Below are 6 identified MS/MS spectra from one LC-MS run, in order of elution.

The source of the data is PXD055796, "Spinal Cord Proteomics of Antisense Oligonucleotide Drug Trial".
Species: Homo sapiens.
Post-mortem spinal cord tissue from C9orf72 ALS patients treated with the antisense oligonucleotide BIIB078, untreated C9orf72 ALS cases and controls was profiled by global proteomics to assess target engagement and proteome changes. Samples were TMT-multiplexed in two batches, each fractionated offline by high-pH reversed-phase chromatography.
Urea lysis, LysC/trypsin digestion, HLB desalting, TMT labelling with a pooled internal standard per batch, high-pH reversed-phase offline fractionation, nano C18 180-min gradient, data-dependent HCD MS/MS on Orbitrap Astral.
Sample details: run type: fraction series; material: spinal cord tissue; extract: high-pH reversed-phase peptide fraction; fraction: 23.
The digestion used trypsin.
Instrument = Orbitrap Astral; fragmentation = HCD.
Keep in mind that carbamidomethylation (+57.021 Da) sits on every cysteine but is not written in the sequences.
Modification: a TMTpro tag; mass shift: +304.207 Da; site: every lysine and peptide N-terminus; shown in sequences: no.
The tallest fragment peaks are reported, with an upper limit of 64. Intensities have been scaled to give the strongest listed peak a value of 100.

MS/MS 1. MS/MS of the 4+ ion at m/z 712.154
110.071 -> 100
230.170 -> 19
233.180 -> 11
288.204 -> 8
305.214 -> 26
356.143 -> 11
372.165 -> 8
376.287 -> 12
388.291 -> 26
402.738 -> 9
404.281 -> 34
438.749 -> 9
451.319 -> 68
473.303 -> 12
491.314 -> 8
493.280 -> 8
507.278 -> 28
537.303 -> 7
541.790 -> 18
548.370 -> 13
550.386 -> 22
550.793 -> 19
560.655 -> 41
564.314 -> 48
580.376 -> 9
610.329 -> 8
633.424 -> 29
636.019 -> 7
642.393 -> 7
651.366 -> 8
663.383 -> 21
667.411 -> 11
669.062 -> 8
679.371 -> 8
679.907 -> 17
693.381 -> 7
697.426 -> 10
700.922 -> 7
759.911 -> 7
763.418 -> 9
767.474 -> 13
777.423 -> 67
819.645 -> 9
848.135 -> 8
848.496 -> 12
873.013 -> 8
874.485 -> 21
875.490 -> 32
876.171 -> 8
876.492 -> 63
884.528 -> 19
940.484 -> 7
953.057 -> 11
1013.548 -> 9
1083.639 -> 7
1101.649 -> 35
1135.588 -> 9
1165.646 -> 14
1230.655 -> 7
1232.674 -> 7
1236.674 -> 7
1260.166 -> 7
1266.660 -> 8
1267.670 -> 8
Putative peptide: VCVNVHSFKPEELM(ox)VK as its M+1 isotope
Posterior probability: 98%
Fragment ions:
y(1): 451.319
y(2): 550.386
y(3): 697.426
y(7): 1165.646
y(9) 2+: 873.013
b(1): 404.281
b(2): 564.314
b(3): 663.383
b(4): 777.423
b(5): 876.492
b(6): 1013.548
b(6) 2+: 507.278
b(7) 2+: 550.793
b(9) 3+: 560.655
b(11) 3+: 636.019
y(3)-CH4SO: 633.424
y(7)-CH4SO: 1101.649
b(7)-H2O 2+: 541.790
a(1): 376.287
a(5): 848.496
PEE internal: 356.143
HSF internal: 372.165
FK internal: 580.376
SFK internal: 667.411
immonium H: 110.071
whole tag: 305.214

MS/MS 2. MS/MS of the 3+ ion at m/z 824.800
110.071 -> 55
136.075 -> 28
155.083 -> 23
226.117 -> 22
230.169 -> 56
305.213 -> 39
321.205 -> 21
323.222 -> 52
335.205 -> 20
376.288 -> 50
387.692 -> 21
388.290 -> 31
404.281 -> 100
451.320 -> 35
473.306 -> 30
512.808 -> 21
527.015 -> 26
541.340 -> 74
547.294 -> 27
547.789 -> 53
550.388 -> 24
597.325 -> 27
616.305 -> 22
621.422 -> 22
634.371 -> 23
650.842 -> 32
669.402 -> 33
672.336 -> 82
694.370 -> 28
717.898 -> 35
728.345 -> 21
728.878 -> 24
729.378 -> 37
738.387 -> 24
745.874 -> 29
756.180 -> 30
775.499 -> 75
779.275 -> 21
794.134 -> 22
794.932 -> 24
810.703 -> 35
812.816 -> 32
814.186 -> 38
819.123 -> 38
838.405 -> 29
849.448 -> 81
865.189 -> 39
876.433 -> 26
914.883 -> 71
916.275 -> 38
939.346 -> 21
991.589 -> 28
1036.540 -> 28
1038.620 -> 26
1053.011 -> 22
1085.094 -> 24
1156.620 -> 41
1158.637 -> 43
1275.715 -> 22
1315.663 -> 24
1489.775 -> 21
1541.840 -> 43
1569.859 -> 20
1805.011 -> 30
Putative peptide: VHQYFNVELIQPGAVK with a sodium ion in place of a proton (+21.982 Da) (unlocalised)
Posterior probability: 90%
Fragment ions:
y(1): 451.320
y(2): 550.388
y(3): 621.422
y(5): 775.499
b(1): 404.281
b(2): 541.340
b(3): 669.402
b(3) 2+: 335.205
b(6) 2+: 547.294
b(8) 2+: 672.336
b(9) 2+: 728.878
b(10): 1569.859
b(11) 2+: 849.448
a(1): 376.288
a(10): 1541.840
p-NH3 3+: 819.123
PGA internal: 226.117
immonium H: 110.071
immonium Y: 136.075
whole tag: 305.213
b(9) 2+ 13C: 729.378

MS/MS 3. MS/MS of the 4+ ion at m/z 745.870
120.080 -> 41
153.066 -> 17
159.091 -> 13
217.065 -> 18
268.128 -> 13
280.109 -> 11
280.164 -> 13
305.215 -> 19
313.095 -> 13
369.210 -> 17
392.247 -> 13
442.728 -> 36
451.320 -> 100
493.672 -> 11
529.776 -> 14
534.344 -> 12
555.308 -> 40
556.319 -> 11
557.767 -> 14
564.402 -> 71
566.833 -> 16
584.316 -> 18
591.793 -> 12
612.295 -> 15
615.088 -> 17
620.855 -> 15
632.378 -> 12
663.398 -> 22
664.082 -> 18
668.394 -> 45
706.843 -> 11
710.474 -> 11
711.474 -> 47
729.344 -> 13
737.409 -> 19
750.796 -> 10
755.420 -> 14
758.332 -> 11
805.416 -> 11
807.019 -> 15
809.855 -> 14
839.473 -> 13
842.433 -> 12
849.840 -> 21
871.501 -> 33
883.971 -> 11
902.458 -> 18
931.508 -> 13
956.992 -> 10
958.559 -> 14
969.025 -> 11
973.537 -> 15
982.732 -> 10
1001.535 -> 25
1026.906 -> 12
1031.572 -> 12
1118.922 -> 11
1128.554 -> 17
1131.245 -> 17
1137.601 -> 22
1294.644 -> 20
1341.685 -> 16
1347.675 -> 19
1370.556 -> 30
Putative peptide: SYLSM(ox)VGSCCTSASPTVCFLK as its M+1 isotope
Posterior probability: 99%
Fragment ions:
y(1): 451.320
y(2): 564.402
y(3): 711.474
y(4): 871.501
b(1): 392.247
b(2): 555.308
b(3): 668.394
b(4): 755.420
b(5): 902.458
b(6): 1001.535
b(4)-H2O: 737.409
a(6): 973.537
immonium F: 120.080
whole tag: 305.215

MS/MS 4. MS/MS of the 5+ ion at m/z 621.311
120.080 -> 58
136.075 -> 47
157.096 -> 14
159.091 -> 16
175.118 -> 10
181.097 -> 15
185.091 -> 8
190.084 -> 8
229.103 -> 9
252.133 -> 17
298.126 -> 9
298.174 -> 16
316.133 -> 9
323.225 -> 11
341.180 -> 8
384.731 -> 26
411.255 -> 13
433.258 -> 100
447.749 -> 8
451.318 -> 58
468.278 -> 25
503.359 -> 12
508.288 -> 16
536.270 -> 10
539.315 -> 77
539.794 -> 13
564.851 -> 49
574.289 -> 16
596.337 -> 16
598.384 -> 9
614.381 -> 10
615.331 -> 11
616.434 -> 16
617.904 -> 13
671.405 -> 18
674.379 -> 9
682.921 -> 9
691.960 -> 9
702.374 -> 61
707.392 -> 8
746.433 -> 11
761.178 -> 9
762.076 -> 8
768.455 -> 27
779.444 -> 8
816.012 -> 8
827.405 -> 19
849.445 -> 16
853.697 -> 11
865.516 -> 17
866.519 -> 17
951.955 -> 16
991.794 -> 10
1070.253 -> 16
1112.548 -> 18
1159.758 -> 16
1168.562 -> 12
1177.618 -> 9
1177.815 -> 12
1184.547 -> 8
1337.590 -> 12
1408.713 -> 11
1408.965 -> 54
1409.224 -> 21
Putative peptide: YAYFN(deam)GCSSPTAPLSPMSPPGYK as its M+1 isotope
Posterior probability: 90%
Fragment ions:
y(1): 451.318
y(2): 614.381
y(3): 671.405
y(4): 768.455
y(4) 2+: 384.731
y(5): 865.516
y(5) 2+: 433.258
b(1): 468.278
b(2): 539.315
b(3): 702.374
b(4): 849.445
a(3): 674.379
SP-CO internal: 157.096
SP internal: 185.091
PPG internal: 252.133
PLS internal: 298.174
SPM internal: 316.133
immonium F: 120.080
immonium Y: 136.075
y(5) 13C: 866.519

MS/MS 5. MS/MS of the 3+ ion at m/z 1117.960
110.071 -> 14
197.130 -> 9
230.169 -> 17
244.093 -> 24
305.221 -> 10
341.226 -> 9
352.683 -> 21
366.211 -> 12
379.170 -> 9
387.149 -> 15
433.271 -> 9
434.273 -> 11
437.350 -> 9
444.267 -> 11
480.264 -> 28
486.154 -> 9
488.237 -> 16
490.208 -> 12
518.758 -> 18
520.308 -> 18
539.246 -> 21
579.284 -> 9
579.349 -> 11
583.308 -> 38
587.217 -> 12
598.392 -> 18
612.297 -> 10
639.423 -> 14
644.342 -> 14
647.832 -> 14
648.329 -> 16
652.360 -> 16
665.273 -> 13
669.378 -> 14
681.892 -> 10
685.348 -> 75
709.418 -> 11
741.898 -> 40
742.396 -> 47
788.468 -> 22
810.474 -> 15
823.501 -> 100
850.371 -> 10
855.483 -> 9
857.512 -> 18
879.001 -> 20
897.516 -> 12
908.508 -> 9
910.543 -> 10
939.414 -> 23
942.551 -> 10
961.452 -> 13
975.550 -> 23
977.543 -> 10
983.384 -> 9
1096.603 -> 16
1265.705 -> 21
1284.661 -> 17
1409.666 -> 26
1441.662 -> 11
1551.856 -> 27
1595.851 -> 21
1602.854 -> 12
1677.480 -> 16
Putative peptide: QSGAFLSTSEGLILQLVGDAVHPQFK as its M+1 isotope
Posterior probability: 90%
Fragment ions:
y(2): 598.392
y(4): 823.501
b(1): 433.271
b(2): 520.308
b(6): 908.508
b(8): 1096.603
b(13): 1595.851
y(3)-NH3: 709.418
b(7)-H2O: 977.543
immonium H: 110.071

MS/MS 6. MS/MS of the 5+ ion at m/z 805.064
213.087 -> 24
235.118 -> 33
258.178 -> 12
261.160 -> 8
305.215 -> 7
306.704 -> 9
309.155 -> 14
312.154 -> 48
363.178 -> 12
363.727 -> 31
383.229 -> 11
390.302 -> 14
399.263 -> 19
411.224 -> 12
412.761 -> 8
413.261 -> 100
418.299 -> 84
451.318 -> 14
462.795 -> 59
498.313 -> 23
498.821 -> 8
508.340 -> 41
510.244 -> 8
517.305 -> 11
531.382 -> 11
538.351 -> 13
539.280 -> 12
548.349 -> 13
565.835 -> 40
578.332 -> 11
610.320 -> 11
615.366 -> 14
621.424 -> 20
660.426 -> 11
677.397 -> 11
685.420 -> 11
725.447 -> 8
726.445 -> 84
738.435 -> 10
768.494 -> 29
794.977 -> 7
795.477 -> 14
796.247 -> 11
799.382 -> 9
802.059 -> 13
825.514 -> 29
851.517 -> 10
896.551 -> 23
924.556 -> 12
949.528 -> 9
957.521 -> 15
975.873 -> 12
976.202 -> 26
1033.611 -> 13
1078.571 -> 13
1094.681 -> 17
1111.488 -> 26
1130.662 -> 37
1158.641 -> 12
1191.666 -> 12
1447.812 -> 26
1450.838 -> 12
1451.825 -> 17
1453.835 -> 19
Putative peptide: LPPNVVAVPDVVQAAEDADILIFVVPHQFIGK as its M+2 isotope
Posterior probability: 99%
Fragment ions:
y(1): 451.318
y(2): 508.340
y(3): 621.424
y(4): 768.494
y(5): 896.551
y(6): 1033.611
y(6) 2+: 517.305
y(7): 1130.662
y(7) 2+: 565.835
y(8) 2+: 615.366
y(10) 2+: 738.435
y(11) 2+: 794.977
y(12) 2+: 851.517
y(18) 2+: 1158.641
y(24) 3+: 975.873
b(1): 418.299
b(4): 726.445
b(5): 825.514
b(8): 1094.681
a(1): 390.302
PPN internal: 309.155
VPD internal: 312.154
PHQ internal: 363.178
VPDV internal: 411.224
PHQF internal: 510.244
PDVVQ internal: 539.280
PPNVVA internal: 578.332
PDVVQA internal: 610.320
whole tag: 305.215
y(11) 2+ 13C: 795.477
y(24) 3+ 13C: 976.202